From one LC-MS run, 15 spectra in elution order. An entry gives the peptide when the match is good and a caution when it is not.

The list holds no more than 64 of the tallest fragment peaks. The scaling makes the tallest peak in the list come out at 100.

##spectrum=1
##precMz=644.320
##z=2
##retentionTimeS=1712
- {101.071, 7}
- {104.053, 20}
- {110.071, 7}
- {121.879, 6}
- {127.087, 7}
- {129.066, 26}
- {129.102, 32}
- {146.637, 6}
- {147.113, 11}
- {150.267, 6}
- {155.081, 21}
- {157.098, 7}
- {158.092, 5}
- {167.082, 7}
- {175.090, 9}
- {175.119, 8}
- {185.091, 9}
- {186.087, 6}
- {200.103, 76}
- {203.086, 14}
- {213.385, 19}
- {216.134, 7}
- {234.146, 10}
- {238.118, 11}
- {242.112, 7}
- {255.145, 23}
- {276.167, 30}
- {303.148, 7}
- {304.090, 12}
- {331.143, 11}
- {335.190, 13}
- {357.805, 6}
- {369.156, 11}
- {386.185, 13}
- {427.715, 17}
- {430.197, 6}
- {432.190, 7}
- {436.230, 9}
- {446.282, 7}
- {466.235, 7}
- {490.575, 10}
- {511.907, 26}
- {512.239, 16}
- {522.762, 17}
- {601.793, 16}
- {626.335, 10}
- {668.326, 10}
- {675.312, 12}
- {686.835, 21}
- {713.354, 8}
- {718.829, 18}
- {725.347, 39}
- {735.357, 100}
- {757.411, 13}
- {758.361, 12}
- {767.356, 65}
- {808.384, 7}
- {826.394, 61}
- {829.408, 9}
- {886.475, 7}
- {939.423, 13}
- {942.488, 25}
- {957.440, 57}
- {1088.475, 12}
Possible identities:
* GAALM[+15.9949]TGTTMTSK at M+2 (prob. 0.90)
Marked peaks: [(101.071, "a2"), (104.053, "imm(M)"), (129.066, "b2"), (129.102, "y1-18"), (147.113, "y1"), (200.103, "b3"), (216.134, "y2-18"), (234.146, "y2"), (335.190, "y3"), (466.235, "y4"), (668.326, "y6"), (725.347, "y7"), (808.384, "y8-18"), (826.394, "y8")]

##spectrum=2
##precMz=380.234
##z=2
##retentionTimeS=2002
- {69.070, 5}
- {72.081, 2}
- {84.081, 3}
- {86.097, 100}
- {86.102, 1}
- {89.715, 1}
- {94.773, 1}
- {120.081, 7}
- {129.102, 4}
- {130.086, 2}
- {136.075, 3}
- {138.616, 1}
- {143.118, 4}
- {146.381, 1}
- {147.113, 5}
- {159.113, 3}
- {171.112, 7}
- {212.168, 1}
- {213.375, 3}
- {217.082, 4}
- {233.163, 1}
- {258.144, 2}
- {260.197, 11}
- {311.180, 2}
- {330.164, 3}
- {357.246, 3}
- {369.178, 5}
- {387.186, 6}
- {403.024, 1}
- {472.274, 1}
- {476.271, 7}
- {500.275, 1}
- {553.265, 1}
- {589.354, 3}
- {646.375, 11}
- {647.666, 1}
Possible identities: unassigned

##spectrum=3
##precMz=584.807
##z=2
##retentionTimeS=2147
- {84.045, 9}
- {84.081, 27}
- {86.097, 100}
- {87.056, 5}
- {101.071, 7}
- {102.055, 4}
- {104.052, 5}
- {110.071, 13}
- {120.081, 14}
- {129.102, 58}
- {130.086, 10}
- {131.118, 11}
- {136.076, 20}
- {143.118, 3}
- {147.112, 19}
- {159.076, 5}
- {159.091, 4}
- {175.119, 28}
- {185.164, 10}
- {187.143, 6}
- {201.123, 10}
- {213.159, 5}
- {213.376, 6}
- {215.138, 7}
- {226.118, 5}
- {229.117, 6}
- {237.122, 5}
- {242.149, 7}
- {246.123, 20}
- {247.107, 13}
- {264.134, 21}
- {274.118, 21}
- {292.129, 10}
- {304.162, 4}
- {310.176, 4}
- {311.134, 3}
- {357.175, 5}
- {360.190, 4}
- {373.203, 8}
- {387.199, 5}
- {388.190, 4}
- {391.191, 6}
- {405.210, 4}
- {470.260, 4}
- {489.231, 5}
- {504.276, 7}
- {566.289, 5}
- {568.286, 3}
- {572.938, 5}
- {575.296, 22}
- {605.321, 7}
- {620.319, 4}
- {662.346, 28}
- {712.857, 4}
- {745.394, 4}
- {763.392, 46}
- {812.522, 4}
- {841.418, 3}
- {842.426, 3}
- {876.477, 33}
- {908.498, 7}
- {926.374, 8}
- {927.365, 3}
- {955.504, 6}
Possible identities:
* QYITGTITDR at M+1 (prob. 0.99)
Marked peaks: [(84.045, "imm(Q-17)"), (86.097, "imm(L/I)"), (101.071, "a1"), (136.076, "imm(Y)"), (159.076, "TG internal"), (175.119, "y1"), (187.143, "IT-28 internal"), (215.138, "IT internal"), (264.134, "a2"), (274.118, "b2-18"), (292.129, "b2"), (387.199, "b3-18"), (388.190, "b3-17"), (391.191, "y3"), (405.210, "b3"), (489.231, "b4-17"), (504.276, "y4"), (575.296, "p-18(2+)"), (605.321, "y5"), (662.346, "y6"), (763.392, "y7"), (876.477, "y8")]

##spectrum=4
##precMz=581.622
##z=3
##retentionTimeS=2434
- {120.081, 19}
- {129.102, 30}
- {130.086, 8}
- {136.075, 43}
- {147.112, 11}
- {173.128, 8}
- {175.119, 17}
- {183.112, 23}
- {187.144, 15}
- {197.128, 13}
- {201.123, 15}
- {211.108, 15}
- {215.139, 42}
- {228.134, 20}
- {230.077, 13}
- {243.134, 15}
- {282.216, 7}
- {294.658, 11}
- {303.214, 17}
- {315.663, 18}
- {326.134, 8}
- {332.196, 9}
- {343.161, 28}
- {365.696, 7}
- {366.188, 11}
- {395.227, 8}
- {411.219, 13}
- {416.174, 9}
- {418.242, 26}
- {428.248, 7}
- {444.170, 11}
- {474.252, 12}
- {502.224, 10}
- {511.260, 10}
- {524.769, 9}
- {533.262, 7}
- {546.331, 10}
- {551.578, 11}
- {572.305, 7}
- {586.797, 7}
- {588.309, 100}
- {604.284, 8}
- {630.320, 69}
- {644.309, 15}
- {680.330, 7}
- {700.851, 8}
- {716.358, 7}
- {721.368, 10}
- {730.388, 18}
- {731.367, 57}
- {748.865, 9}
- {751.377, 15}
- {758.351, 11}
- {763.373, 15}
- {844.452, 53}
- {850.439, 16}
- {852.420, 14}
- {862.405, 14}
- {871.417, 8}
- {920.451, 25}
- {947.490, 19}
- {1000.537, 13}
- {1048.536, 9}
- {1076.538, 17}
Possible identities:
* LNDLN[+0.9840]GDGVITPDDRK (prob. 0.99)
Marked peaks: [(129.102, "y1-18"), (130.086, "y1-17"), (147.112, "y1"), (211.108, "b2-17"), (228.134, "b2"), (230.077, "GDG internal"), (303.214, "y2"), (315.663, "y5(2+)"), (326.134, "b3-17"), (343.161, "b3"), (366.188, "y6(2+)"), (418.242, "y3"), (533.262, "y4"), (586.797, "y11(2+)"), (630.320, "y5"), (644.309, "y12(2+)"), (700.851, "y13(2+)"), (731.367, "y6"), (844.452, "y7"), (1000.537, "y9")]

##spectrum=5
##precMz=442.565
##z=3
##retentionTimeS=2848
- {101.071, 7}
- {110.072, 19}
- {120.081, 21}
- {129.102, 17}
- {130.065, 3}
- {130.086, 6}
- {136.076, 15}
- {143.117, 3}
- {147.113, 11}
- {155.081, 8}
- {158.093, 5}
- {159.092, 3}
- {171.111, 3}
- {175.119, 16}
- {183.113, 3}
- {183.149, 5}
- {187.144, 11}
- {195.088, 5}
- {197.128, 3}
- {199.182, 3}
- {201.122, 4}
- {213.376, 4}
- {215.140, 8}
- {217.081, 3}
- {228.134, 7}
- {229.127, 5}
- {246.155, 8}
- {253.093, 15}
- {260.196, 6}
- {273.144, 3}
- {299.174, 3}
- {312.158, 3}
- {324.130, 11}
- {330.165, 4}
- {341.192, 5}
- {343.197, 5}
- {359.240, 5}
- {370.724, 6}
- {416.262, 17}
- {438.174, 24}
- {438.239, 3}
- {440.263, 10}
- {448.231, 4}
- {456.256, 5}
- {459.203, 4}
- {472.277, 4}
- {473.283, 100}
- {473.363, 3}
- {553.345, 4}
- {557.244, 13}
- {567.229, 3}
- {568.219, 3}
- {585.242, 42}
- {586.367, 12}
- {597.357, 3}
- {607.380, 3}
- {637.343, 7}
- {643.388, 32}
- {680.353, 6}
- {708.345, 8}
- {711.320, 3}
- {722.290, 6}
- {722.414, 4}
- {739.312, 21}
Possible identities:
* DHANFPGLGGLAR at M+1 (prob. 0.99)
Marked peaks: [(110.072, "imm(H)"), (120.081, "imm(F)"), (143.117, "GL-28 internal"), (155.081, "PG internal"), (158.093, "y1-17"), (171.111, "GL internal"), (175.119, "y1"), (228.134, "GLG internal"), (229.127, "y2-17"), (246.155, "y2"), (253.093, "b2"), (299.174, "GGLA internal"), (324.130, "b3"), (359.240, "y3"), (370.724, "y8(2+)"), (416.262, "y4"), (438.174, "b4"), (456.256, "y5-17"), (473.283, "y5"), (557.244, "a5"), (567.229, "b5-18"), (568.219, "b5-17"), (585.242, "b5"), (586.367, "y6"), (643.388, "y7"), (711.320, "a7"), (722.290, "b7-17"), (739.312, "b7")]

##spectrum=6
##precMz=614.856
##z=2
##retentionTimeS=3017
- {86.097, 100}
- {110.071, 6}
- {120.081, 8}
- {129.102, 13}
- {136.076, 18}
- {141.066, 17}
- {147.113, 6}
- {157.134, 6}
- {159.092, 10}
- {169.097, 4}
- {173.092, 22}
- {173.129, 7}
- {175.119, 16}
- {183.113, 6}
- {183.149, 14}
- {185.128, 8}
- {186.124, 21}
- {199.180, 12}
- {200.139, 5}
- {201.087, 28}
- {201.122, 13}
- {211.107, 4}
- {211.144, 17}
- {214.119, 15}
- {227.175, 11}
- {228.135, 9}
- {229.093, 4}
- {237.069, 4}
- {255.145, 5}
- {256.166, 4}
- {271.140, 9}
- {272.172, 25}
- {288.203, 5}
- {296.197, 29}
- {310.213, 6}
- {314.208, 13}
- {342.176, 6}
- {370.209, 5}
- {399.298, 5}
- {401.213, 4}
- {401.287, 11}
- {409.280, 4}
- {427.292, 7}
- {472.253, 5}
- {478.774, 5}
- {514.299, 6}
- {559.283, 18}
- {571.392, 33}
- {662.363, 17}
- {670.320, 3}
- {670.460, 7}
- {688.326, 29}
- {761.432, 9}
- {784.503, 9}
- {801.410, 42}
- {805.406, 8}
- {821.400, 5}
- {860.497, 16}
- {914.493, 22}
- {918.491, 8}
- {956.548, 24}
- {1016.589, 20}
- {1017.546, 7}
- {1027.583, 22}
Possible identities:
* LSIIIESAEPR at M+1 (prob. 0.99)
Marked peaks: [(86.097, "imm(L/I)"), (173.092, "AE-28 internal"), (173.129, "a2"), (175.119, "y1"), (183.113, "b2-18"), (199.180, "II-28 internal"), (201.087, "AE internal"), (201.122, "b2"), (227.175, "II internal"), (255.145, "y2-17"), (271.140, "y5-18(2+)"), (272.172, "y2"), (296.197, "b3-18"), (314.208, "b3"), (399.298, "a4"), (401.213, "y3"), (409.280, "b4-18"), (427.292, "b4"), (472.253, "y4"), (514.299, "y9(2+)"), (559.283, "y5"), (670.320, "y6-18"), (688.326, "y6"), (801.410, "y7"), (914.493, "y8"), (1027.583, "y9")]

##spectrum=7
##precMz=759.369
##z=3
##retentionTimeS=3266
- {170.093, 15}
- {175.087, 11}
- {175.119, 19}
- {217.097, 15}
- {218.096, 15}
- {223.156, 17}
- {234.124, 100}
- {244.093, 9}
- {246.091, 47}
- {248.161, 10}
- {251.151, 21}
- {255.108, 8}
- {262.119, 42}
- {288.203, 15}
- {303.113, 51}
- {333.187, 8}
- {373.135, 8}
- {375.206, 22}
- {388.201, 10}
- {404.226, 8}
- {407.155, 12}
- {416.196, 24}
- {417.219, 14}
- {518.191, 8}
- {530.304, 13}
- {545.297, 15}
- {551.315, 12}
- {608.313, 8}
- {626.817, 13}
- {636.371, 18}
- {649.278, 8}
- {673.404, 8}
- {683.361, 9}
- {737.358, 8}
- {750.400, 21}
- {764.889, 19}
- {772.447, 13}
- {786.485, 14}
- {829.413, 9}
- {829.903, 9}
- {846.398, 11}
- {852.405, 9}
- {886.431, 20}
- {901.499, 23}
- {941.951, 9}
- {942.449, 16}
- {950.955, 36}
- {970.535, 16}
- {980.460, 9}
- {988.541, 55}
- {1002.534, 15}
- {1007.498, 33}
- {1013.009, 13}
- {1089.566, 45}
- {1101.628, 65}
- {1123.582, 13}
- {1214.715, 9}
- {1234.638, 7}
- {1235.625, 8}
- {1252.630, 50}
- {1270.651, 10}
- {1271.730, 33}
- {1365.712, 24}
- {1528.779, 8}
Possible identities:
* NFIENEYLYSTENKLNQR at M+1 (prob. 0.99)
Marked peaks: [(175.119, "y1"), (234.124, "a2"), (244.093, "EN internal"), (262.119, "b2"), (373.135, "ENE internal"), (375.206, "b3"), (407.155, "NEY internal"), (417.219, "y3"), (530.304, "y4"), (626.817, "y10(2+)"), (683.361, "y11(2+)"), (764.889, "y12(2+)"), (772.447, "y6"), (829.413, "y13(2+)"), (886.431, "y14(2+)"), (941.951, "y15-18(2+)"), (942.449, "y15-17(2+)"), (950.955, "y15(2+)"), (1002.534, "y8"), (1007.498, "y16(2+)"), (1089.566, "y9"), (1252.630, "y10"), (1365.712, "y11"), (1528.779, "y12")]

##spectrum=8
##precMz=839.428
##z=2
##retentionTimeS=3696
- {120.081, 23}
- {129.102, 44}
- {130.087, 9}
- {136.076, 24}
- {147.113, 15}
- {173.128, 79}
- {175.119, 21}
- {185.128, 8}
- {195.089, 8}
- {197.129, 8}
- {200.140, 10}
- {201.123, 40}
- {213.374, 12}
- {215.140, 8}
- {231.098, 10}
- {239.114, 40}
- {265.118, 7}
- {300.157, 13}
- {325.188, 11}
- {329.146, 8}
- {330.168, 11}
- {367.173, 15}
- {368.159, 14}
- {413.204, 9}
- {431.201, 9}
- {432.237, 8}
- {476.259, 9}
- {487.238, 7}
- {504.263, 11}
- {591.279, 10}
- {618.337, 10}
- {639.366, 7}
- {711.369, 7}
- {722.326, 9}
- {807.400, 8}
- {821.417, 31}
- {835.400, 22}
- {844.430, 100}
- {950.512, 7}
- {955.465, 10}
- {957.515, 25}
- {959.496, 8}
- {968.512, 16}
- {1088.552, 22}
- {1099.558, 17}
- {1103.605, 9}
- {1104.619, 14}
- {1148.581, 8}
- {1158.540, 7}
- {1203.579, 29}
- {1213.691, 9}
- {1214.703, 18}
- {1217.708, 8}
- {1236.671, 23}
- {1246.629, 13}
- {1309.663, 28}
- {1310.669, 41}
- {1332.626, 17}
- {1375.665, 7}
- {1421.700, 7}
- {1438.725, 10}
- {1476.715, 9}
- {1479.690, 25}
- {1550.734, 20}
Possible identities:
* TVTEFMESLNQHLK at M+1 (prob. 0.90)
Marked peaks: [(120.081, "imm(F)"), (129.102, "y1-18"), (130.087, "y1-17"), (147.113, "y1"), (173.128, "a2"), (201.123, "b2"), (330.168, "VTE internal"), (413.204, "b4-18"), (950.512, "y8-18"), (968.512, "y8"), (1099.558, "y9"), (1246.629, "y10"), (1375.665, "y11"), (1476.715, "y12")]

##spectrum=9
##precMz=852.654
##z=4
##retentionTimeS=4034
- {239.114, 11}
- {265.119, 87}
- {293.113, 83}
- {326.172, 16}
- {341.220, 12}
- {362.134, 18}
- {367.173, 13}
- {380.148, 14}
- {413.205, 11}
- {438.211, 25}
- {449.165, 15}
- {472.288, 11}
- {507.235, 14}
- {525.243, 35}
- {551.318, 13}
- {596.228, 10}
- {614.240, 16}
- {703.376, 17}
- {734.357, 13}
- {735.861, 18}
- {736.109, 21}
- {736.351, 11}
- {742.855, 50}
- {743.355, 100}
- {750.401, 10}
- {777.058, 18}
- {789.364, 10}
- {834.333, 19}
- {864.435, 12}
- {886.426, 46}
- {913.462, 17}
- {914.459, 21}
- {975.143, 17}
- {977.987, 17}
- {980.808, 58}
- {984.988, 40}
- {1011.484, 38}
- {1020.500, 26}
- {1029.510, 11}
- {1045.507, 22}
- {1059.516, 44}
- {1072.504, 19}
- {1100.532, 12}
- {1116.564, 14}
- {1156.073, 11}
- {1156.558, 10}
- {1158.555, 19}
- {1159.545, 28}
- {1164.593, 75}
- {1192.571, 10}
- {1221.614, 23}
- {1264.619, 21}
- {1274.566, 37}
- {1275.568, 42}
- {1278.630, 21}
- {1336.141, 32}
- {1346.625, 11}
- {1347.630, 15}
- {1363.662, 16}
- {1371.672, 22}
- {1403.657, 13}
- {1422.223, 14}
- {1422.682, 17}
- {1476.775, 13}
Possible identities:
* YESSPTAN[+0.9840]NNPIYNLFETENRREDYIAGK at M+1 (prob. 0.70)
* YESSPTANN[+0.9840]NPIYNLFETENRREDYIAGK at M+1 (prob. 0.10)
* YESSPTANNNPIYNLFETENRREDYIAGK at M+2 (prob. 0.05)
A deamidated peptide is hard to tell from a heavier isotope of the unmodified one.
Marked peaks under the best match: [(265.119, "a2"), (293.113, "b2"), (362.134, "b3-18"), (380.148, "b3"), (449.165, "b4-18"), (551.318, "y5"), (864.435, "y14(2+)"), (977.987, "y16(2+)"), (980.808, "y25(3+)"), (1059.516, "y17(2+)"), (1156.073, "y19-17(2+)"), (1164.593, "y19(2+)"), (1278.630, "y21(2+)"), (1336.141, "y22(2+)"), (1371.672, "y23(2+)")]

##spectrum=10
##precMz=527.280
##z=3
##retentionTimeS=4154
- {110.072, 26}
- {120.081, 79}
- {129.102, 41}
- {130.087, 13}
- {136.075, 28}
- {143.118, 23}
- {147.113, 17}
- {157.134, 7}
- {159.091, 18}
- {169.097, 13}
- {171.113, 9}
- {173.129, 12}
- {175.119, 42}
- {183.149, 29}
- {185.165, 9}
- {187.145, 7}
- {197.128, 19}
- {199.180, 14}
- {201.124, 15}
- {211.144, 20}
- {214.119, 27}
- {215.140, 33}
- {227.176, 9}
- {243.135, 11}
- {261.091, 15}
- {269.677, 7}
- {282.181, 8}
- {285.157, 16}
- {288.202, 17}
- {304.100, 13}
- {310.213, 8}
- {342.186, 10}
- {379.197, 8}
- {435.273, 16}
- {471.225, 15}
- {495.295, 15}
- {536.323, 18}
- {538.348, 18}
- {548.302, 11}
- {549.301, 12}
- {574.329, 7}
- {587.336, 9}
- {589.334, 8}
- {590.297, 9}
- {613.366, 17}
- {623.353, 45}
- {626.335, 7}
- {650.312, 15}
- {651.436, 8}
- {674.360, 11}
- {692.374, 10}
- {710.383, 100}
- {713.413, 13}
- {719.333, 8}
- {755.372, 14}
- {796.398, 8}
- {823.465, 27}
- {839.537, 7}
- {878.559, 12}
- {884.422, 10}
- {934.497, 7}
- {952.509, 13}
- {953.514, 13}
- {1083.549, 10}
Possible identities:
* VNAPIMEISSTFIR at M+2 (prob. 0.90)
Marked peaks: [(120.081, "imm(F)"), (169.097, "AP internal"), (173.129, "IS-28 internal"), (175.119, "y1"), (183.149, "PI-28 internal"), (201.124, "IS internal"), (211.144, "PI internal"), (214.119, "b2"), (215.140, "EI-28 internal"), (243.135, "EI internal"), (261.091, "ME internal"), (282.181, "API internal"), (285.157, "b3"), (288.202, "y2"), (342.186, "PIM internal"), (435.273, "y3"), (471.225, "PIME internal"), (495.295, "b5"), (536.323, "y4"), (623.353, "y5"), (626.335, "b6"), (674.360, "y12-17(2+)"), (692.374, "y6-18"), (710.383, "y6"), (755.372, "b7"), (823.465, "y7"), (934.497, "y8-18"), (952.509, "y8"), (953.514, "y8 isotope"), (1083.549, "y9")]

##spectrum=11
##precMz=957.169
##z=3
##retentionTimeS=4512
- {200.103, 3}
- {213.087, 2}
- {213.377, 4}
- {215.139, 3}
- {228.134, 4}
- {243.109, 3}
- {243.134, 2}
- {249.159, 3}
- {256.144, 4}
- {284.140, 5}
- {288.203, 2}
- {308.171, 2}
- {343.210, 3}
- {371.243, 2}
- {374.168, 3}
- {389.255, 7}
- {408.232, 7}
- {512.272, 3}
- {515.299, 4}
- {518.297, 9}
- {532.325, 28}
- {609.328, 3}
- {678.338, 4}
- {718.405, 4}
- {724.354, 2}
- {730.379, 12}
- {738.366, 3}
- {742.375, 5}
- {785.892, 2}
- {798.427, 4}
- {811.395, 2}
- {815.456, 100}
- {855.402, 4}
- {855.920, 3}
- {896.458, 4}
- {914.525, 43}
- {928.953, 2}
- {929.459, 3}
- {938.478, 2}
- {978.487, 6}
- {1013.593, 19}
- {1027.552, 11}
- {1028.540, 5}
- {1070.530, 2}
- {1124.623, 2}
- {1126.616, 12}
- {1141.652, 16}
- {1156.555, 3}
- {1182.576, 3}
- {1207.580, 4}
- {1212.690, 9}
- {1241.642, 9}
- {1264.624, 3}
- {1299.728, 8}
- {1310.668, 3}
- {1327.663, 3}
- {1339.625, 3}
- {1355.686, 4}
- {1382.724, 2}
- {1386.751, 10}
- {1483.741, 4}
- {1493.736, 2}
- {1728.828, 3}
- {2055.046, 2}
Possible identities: unassigned

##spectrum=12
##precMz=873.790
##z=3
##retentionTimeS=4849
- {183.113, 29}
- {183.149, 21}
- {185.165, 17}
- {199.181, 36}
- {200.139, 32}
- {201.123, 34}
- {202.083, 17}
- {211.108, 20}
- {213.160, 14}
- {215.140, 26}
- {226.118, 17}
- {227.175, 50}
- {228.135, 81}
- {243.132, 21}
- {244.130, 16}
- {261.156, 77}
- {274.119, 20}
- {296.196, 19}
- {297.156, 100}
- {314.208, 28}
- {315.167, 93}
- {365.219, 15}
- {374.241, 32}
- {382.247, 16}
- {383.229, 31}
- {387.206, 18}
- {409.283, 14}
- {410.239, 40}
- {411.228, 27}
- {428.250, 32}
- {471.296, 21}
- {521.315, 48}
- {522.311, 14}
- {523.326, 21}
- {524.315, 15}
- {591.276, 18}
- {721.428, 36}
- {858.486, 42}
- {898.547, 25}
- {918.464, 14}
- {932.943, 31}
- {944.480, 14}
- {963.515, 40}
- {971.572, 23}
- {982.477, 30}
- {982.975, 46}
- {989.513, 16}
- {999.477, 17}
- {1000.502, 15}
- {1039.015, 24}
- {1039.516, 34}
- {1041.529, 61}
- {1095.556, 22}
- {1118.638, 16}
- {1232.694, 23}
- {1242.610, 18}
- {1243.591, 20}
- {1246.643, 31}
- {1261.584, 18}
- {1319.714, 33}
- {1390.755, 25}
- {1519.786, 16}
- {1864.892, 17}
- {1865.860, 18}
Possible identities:
* LNSILLVDDDEASNFLHSIFINK at M+2 (prob. 0.99)
Marked peaks: [(183.113, "SI-18 internal"), (185.165, "LV-28 internal"), (199.181, "IL-28 internal"), (200.139, "a2"), (201.123, "SI internal"), (202.083, "NS internal"), (211.108, "b2-17"), (213.160, "LV internal"), (227.175, "IL internal"), (228.135, "b2"), (244.130, "y2-17"), (261.156, "y2"), (296.196, "SIL-18 internal"), (297.156, "b3-18"), (314.208, "SIL internal"), (315.167, "b3"), (374.241, "y3"), (410.239, "b4-18"), (411.228, "b4-17"), (428.250, "b4"), (521.315, "y4"), (523.326, "b5-18"), (524.315, "b5-17"), (721.428, "y6"), (858.486, "y7"), (932.943, "y16(2+)"), (971.572, "y8"), (982.477, "y17(2+)"), (982.975, "y17(2+) isotope"), (1039.015, "y18(2+)"), (1039.516, "y18(2+) isotope"), (1095.556, "y19(2+)"), (1118.638, "y9"), (1232.694, "y10"), (1319.714, "y11"), (1390.755, "y12"), (1519.786, "y13"), (1864.892, "y16")]

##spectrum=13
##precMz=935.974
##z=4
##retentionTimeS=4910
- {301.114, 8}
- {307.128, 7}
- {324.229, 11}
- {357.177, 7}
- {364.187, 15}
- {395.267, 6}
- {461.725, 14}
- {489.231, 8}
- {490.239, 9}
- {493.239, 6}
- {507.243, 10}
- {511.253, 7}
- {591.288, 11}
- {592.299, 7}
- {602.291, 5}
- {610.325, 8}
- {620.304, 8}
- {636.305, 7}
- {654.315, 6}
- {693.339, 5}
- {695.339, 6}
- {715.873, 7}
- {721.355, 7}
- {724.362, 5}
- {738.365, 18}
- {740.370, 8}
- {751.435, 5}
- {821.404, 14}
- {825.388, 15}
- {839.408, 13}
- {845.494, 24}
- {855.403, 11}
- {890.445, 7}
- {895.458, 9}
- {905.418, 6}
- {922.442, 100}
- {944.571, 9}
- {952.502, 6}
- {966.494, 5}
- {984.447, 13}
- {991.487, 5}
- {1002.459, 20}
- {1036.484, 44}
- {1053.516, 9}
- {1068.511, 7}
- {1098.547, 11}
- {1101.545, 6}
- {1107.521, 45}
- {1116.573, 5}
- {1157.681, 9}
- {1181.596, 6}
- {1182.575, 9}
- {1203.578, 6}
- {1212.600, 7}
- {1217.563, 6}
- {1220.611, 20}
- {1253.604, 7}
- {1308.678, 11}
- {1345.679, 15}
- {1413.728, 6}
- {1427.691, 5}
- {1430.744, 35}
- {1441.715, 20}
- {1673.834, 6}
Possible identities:
* ITGSVDNPNFDGLLTLDNAGIAVPYLNVDYSFAPR at M+2 (prob. 0.45)
* ITGSVDNPNFDGLLTLDN[+0.9840]AGIAVPYLNVDYSFAPR at M+1 (prob. 0.10)
A deamidated peptide is hard to tell from a heavier isotope of the unmodified one.
Marked peaks under the best match: [(721.355, "y12(2+)"), (740.370, "y6"), (855.403, "y7"), (1068.511, "y9"), (1181.596, "y10"), (1217.563, "b12"), (1441.715, "y12")]

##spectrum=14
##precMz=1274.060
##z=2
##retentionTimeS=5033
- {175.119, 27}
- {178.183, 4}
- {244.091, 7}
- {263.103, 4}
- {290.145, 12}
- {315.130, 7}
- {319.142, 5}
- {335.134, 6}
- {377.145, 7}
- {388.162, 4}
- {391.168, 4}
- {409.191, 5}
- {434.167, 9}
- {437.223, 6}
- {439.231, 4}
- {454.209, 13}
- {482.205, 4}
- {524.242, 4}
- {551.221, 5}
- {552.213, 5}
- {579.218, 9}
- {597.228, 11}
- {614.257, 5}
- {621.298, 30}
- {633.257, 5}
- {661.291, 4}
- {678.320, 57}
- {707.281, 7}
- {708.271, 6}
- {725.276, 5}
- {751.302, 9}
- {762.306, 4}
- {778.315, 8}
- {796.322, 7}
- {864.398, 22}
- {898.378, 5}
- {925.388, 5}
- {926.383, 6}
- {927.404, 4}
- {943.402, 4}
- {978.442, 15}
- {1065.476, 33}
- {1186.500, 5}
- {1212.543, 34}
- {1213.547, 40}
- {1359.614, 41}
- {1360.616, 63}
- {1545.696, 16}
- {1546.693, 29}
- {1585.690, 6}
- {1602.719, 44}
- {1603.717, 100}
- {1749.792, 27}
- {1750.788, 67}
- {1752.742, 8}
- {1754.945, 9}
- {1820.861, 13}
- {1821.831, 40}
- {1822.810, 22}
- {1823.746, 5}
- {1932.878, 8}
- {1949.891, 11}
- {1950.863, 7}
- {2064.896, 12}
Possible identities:
* YGGGFDQAFGWFFSNWGPSFDR at M+2 (prob. 0.99)
Marked peaks: [(175.119, "y1"), (244.091, "DQ internal"), (263.103, "FD internal"), (290.145, "y2"), (315.130, "DQA internal"), (319.142, "GGGF internal"), (335.134, "b4"), (377.145, "GGFD internal"), (388.162, "SNW internal"), (437.223, "y3"), (454.209, "a5"), (482.205, "b5"), (524.242, "y4"), (579.218, "b6-18"), (597.228, "b6"), (621.298, "y5"), (661.291, "y6-17"), (678.320, "y6"), (707.281, "b7-18"), (708.271, "b7-17"), (725.276, "b7"), (778.315, "b8-18"), (796.322, "b8"), (864.398, "y7"), (925.388, "b9-18"), (926.383, "b9-17"), (943.402, "b9"), (978.442, "y8"), (1065.476, "y9"), (1186.500, "b11"), (1212.543, "y10"), (1213.547, "y10 isotope"), (1359.614, "y11"), (1360.616, "y11 isotope"), (1545.696, "y12"), (1546.693, "y12 isotope"), (1585.690, "y13-17"), (1602.719, "y13"), (1603.717, "y13 isotope"), (1749.792, "y14"), (1750.788, "y14 isotope")]

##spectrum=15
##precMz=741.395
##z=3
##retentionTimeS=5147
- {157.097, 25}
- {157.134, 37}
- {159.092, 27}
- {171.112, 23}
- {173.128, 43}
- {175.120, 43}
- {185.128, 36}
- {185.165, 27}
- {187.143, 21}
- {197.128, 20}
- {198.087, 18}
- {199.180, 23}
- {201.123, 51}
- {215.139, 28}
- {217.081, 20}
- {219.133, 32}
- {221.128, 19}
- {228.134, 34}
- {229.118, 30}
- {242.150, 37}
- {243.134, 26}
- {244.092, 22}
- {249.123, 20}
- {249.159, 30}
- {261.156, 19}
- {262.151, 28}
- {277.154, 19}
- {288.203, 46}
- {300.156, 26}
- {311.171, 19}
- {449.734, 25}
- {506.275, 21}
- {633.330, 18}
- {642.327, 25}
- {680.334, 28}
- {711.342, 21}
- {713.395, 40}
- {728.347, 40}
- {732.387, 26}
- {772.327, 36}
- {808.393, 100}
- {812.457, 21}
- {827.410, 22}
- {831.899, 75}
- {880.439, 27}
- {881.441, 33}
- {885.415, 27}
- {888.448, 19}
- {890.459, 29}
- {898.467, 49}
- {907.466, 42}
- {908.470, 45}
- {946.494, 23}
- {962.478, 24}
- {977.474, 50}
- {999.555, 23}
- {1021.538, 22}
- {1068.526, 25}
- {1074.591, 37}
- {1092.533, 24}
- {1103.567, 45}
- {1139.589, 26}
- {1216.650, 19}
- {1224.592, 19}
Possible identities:
* QGTQALEVALQIISSFNTTSI at M+1 (prob. 0.45)
Marked peaks: [(201.123, "y2-18"), (219.133, "y2"), (711.342, "b7-17"), (728.347, "b7"), (827.410, "b8"), (880.439, "b9-18"), (881.441, "b9-17"), (898.467, "b9"), (1139.589, "b11")]

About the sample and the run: This sample is of Maribacter sp. MAR_2009_72 origin. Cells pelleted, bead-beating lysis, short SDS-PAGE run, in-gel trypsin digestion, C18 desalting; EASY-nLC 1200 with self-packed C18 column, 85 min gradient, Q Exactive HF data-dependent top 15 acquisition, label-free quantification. Recorded for this sample: strain: MAR_2009_72 (DSM 29384); material: cells; medium: HaHa_100V with 0.3 g/L casamino acids; treatment: galactose; dose: 2 g/L; time: harvest at OD600 0.25. Digestion enzyme: trypsin. Measured on Q Exactive HF (HCD).